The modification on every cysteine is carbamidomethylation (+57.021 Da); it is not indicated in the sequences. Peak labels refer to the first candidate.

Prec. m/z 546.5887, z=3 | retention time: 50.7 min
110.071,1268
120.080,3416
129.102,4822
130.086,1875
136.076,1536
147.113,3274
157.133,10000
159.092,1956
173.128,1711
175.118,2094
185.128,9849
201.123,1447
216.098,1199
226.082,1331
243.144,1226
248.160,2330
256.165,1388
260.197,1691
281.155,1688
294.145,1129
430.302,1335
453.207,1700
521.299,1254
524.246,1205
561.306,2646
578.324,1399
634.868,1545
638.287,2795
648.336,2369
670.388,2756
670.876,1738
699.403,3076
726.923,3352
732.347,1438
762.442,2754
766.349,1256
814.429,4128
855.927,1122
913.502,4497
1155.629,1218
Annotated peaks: 175.12: y1 +R; 453.21: y3 +YD; 524.25: y4 +A; 638.29: y5 +N; 766.35: y6 +Q; 185.13: b2 +AL; 157.13: a2; 136.08: Y immonium; 159.09: W immonium
Peptide candidates:
1. ALWEDSGIQNAYDR, very likely
Modifications: none; Chemical formula: C71H104N20O25; Theoretical neutral mass: 1636.7481 Da; Explained intensity: 33%; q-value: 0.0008; Order not fixed by the main ion series: A1-L2, W3-I8, Y12-D13

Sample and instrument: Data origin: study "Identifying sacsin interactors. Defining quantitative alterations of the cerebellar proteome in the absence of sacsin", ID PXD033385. The study covers Homo sapiens and Mus musculus. The sample: strain: C57BL/6; material: cerebellum; genotype: Sacs knockout; extract: whole tissue lysate (8 M urea); method: Orbitrap Exploris 480. The sample was digested using trypsin. Fragmentation by HCD.